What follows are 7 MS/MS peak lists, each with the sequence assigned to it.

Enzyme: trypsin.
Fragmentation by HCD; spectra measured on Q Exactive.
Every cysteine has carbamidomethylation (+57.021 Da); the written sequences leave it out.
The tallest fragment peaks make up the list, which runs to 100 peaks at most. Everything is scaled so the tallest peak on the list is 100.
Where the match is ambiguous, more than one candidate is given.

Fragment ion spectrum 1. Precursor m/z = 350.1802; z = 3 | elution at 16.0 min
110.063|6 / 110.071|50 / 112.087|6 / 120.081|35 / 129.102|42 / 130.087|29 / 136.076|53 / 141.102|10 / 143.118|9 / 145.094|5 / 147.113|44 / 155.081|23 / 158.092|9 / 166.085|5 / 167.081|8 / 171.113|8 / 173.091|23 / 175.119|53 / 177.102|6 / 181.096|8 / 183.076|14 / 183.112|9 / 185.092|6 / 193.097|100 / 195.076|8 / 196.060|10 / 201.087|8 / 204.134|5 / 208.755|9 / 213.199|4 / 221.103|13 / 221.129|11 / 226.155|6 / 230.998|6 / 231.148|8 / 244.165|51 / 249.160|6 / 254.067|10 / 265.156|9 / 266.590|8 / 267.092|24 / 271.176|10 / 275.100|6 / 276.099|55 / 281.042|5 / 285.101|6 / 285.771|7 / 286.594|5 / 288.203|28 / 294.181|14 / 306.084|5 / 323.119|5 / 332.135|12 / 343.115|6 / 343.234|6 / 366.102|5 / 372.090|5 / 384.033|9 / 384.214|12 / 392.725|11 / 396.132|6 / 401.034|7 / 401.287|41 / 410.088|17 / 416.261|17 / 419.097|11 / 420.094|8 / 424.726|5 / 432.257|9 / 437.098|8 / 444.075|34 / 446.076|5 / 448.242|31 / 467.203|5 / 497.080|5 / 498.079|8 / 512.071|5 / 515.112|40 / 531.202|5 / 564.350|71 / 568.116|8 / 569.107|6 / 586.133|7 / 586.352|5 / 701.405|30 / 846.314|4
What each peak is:
- 110.071: imm. H
- 112.087: imm. R-NH3
- 136.076: imm. Y
- 158.092: y1-NH3
- 173.091: a2
- 175.119: y1
- 183.076: b2-H2O
- 201.087: b2
- 271.176: y2-NH3
- 288.203: y2
- 392.725: y6-CH4SO++
- 401.287: y3
- 424.726: y6++
- 564.350: y4
- 701.405: y5
Sequences that fit:
#1 AEM[Oxidation]HYILR - 99%
PTMs: oxidation on M3; Calculated mass: 1047.5172 Da; Precursor mass error: +1.5 ppm; Cleavages seen: 6 of 7

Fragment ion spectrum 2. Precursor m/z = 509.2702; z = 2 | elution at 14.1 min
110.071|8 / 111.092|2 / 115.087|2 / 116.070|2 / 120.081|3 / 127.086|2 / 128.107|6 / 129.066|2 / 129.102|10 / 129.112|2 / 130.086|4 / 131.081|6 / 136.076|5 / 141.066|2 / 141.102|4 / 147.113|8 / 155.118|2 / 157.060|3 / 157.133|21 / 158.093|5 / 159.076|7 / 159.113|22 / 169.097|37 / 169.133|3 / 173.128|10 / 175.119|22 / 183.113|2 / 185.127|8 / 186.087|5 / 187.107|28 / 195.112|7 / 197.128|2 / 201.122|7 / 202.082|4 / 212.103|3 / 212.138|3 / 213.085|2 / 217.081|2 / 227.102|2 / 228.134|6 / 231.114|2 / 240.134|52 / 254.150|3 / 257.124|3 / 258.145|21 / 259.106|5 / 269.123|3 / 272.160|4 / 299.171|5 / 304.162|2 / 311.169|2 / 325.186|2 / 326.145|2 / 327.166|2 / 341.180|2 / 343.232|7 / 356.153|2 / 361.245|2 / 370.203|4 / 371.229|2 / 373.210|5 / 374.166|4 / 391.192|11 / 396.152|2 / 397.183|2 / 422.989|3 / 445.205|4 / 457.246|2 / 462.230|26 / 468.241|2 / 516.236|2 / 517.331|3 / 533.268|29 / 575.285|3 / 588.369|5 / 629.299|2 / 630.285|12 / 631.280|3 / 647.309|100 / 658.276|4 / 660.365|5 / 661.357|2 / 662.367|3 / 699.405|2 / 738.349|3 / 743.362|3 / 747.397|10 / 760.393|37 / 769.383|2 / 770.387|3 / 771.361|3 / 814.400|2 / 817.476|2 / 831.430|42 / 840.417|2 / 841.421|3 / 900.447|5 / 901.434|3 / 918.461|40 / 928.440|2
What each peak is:
- 129.112: imm. R
- 131.081: internal-SA-CO
- 141.066: internal-SA-H2O
- 157.133: internal-AI-CO
- 158.093: y1-NH3
- 159.076: internal-SA
- 159.113: a2
- 169.097: b2-H2O
- 175.119: y1
- 185.127: internal-AI
- 186.087: internal-NA
- 187.107: b2
- 217.081: internal-SE
- 228.134: internal-IN
- 240.134: b3-H2O
- 254.150: internal-SAI-H2O
- 257.124: internal-NAA
- 258.145: b3
- 272.160: internal-SAI
- 299.171: internal-AIN
- 304.162: y2
- 343.232: a4
- 371.229: b4
- 374.166: y3-NH3
- 391.192: y3
- 445.205: y4-NH3
- 462.230: y4
- 468.241: b5-NH3
- 516.236: y5-NH3
- 533.268: y5
- 629.299: y6-H2O
- 630.285: y6-NH3
- 647.309: y6
- 743.362: y7-NH3
- 760.393: y7
- 814.400: y8-NH3
- 831.430: y8
- 900.447: y9-H2O
- 901.434: y9-NH3
- 918.461: y9
Sequences that fit:
#1 VSAINAASER - 99%
PTMs: none; Calculated mass: 1016.5251 Da; Precursor mass error: +0.8 ppm; Cleavages seen: 9 of 9

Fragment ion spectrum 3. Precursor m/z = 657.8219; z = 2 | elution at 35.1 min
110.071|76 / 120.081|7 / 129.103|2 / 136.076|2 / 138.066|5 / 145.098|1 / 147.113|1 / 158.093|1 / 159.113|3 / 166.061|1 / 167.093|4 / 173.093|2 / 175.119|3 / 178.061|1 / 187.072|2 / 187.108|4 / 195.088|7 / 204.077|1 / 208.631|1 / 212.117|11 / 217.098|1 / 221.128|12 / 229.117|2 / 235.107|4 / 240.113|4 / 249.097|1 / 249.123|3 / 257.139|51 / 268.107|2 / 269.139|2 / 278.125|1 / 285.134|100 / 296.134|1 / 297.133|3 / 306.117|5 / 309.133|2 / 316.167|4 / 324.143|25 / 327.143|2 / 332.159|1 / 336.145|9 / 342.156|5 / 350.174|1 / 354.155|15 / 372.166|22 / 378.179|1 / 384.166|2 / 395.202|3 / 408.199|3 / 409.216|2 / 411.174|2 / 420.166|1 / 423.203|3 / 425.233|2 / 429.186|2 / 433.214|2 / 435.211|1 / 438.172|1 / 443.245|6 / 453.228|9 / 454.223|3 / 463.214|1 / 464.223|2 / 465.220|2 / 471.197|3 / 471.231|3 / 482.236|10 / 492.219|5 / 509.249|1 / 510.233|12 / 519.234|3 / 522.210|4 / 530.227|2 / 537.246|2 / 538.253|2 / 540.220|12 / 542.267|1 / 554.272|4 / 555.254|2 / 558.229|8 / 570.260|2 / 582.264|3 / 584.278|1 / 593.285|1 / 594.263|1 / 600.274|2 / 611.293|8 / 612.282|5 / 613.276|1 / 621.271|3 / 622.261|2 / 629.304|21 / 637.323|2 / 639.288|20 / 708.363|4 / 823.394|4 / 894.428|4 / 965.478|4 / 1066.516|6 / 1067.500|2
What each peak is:
- 120.081: imm. F
- 136.076: imm. Y
- 158.093: y1-NH3
- 175.119: y1
- 221.128: a2
- 249.123: b2
- 332.159: b3-H2O
- 350.174: b3
- 409.216: y3
- 538.253: y4
- 637.323: y5
- 708.363: y6
- 823.394: y7
- 894.428: y8
- 965.478: y9
- 1066.516: y10
Sequences that fit:
#1 TFTAADAVEYAR - 90%
PTMs: none; Calculated mass: 1313.6252 Da; Precursor mass error: +3.1 ppm; Cleavages seen: 9 of 11

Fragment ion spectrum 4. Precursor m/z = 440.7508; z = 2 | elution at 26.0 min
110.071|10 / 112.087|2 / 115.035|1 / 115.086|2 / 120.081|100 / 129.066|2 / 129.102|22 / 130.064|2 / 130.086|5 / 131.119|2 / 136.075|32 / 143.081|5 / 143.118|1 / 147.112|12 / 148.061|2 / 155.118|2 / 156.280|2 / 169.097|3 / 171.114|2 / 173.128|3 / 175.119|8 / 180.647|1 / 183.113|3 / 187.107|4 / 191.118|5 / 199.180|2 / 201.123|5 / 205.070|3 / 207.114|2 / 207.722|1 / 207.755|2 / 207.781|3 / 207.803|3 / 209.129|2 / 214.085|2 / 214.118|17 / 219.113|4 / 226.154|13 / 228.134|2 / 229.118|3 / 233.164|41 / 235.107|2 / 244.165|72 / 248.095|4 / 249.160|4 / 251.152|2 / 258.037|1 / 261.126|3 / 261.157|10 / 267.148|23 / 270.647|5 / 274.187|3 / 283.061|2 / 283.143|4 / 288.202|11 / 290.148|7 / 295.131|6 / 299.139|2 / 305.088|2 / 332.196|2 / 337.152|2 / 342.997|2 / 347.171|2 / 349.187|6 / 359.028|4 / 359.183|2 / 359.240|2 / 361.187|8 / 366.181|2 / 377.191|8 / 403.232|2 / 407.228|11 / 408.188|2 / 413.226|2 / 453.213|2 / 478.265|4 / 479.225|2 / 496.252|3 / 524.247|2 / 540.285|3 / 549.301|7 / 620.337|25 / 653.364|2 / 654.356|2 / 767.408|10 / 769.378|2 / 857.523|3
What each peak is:
- 115.086: internal-AA-CO
- 120.081: imm. F
- 129.102: y1-H2O
- 130.086: y1-NH3
- 136.075: imm. Y
- 143.081: internal-AA
- 147.112: y1
- 191.118: internal-FA-CO
- 207.114: internal-AY-CO
- 214.118: internal-AAA
- 219.113: internal-FA
- 226.154: y2-H2O
- 233.164: a2
- 235.107: internal-AY
- 244.165: y2
- 261.157: b2
- 290.148: internal-FAA
- 332.196: b3
- 361.187: internal-FAAA
- 403.232: b4
- 407.228: y3
- 478.265: y4
- 549.301: y5
- 620.337: y6
- 767.408: y7
Sequences that fit:
#1 IFAAAYPK - 99%
PTMs: none; Calculated mass: 879.4854 Da; Precursor mass error: +1.8 ppm; Cleavages seen: 7 of 7

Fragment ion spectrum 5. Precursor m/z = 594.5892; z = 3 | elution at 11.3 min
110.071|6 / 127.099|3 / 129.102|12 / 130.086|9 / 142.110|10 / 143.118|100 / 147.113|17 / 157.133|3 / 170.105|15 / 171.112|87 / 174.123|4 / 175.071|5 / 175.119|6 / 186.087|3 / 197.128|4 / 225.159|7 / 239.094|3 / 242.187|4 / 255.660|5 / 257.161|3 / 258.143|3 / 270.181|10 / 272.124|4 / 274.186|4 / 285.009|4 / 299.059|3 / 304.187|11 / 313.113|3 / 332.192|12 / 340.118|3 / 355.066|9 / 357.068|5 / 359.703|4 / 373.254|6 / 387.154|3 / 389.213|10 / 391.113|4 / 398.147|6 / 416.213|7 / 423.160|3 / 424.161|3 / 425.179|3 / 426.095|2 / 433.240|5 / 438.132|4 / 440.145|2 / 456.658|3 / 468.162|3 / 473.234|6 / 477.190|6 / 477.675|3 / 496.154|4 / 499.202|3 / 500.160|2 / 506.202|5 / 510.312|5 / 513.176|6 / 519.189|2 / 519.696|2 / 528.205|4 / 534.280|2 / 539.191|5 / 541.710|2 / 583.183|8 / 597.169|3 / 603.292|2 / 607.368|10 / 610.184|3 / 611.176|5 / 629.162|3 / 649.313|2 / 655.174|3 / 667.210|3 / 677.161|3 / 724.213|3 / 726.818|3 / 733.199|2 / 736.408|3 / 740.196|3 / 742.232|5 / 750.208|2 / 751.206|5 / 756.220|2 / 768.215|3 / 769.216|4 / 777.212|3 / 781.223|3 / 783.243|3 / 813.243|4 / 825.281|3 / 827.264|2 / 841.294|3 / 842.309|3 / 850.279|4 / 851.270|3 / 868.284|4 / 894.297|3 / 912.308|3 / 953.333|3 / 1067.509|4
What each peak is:
- 110.071: imm. H
- 175.071: a2
- 175.119: y1
- 255.660: y4++
- 257.161: y2-NH3
- 274.186: y2
- 304.187: y5++
- 313.113: b3-H2O
- 359.703: y6-H2O++
- 373.254: y3
- 510.312: y4
- 607.368: y5
- 736.408: y6
- 1067.509: y9
Sequences that fit:
#1 DSQCSHTDDEPHVVR - 90%
PTMs: only the fixed ones; Calculated mass: 1780.7435 Da; Precursor mass error: +1.3 ppm; Cleavages seen: 7 of 14

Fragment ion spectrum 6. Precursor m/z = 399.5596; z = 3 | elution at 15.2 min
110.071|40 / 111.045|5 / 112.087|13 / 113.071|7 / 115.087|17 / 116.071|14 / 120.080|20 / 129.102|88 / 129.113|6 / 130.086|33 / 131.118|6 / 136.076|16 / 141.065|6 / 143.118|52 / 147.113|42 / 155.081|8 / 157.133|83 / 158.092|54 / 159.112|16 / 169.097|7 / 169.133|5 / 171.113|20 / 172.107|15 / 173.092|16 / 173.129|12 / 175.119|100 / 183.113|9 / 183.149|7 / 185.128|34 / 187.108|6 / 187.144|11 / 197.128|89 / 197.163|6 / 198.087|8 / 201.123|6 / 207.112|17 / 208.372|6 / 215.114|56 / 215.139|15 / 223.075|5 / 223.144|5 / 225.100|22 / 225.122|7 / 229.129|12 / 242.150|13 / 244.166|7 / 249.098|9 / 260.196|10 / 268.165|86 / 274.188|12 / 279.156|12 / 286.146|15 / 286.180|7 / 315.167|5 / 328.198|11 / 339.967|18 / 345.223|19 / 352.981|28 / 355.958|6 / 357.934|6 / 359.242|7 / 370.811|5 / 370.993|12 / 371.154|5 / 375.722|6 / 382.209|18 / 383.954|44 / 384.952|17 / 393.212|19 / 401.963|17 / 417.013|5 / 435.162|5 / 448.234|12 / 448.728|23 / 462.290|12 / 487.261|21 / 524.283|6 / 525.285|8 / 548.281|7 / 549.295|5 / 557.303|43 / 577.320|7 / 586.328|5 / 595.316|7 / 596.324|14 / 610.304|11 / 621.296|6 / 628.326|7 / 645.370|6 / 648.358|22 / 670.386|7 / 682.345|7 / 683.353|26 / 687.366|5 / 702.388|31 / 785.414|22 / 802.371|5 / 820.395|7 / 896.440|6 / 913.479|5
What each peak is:
- 110.071: imm. H
- 129.102: y1-H2O
- 130.086: y1-NH3
- 143.118: a2
- 147.113: y1
- 171.113: b2
- 260.196: y2
- 393.212: y7++
- 448.234: y8-H2O++
- 448.728: y8-NH3++
- 462.290: y4
- 549.295: y10++
- 577.320: y5
- 648.358: y6
- 785.414: y7
- 896.440: y8-NH3
- 913.479: y8
Sequences that fit:
#1 VAIQHADTTIK - 99%
PTMs: none; Calculated mass: 1195.6561 Da; Precursor mass error: +0.7 ppm; Cleavages seen: 9 of 10

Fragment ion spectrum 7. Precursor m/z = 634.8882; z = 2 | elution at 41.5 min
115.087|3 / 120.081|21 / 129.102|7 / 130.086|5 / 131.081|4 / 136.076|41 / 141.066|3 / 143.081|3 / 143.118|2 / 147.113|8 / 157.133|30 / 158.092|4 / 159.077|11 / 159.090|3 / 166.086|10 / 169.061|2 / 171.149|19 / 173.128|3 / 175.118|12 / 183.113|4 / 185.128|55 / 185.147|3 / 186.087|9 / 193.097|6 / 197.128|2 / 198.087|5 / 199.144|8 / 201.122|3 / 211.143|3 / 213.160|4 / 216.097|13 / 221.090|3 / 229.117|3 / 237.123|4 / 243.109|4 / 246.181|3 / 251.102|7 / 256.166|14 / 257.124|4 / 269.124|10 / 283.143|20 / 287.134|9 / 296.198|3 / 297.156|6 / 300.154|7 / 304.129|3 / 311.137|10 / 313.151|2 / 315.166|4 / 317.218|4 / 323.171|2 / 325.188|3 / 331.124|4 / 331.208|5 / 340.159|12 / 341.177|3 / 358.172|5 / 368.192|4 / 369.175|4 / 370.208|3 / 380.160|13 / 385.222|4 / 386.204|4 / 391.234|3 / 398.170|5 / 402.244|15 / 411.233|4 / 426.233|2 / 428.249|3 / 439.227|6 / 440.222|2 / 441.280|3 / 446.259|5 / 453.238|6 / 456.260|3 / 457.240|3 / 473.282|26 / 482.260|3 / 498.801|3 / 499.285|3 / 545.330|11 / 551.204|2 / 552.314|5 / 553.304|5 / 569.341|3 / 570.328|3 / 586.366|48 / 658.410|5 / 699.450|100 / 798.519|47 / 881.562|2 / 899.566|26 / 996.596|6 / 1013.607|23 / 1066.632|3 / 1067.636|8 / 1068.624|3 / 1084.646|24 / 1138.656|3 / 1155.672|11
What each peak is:
- 115.087: internal-AA-CO
- 143.081: internal-AA
- 157.133: a2
- 158.092: y1-NH3
- 173.128: internal-TV-CO
- 175.118: y1
- 183.113: internal-TV-H2O
- 185.128: b2
- 186.087: internal-AN
- 198.087: internal-NT-H2O
- 201.122: internal-TV
- 213.160: internal-VI
- 216.097: internal-NT
- 256.166: b3
- 257.124: internal-AAN
- 269.124: internal-ANT-H2O
- 287.134: internal-ANT
- 297.156: internal-NTV-H2O
- 315.166: internal-NTV
- 331.208: y3
- 358.172: internal-AANT
- 370.208: b4
- 385.222: y4-NH3
- 386.204: internal-ANTV
- 402.244: y4
- 428.249: internal-NTVI
- 441.280: y9-H2O++
- 456.260: y5-NH3
- 473.282: y5
- 552.314: b6-H2O
- 569.341: y6-NH3
- 570.328: b6
- 586.366: y6
- 699.450: y7
- 798.519: y8
- 881.562: y9-H2O
- 899.566: y9
- 1013.607: y10
- 1066.632: y11-H2O
- 1084.646: y11
- 1138.656: y12-NH3
- 1155.672: y12
Sequences that fit:
#1 IAANTVILAAGVR - 99%
PTMs: none; Calculated mass: 1267.7612 Da; Precursor mass error: +0.5 ppm; Cleavages seen: 11 of 12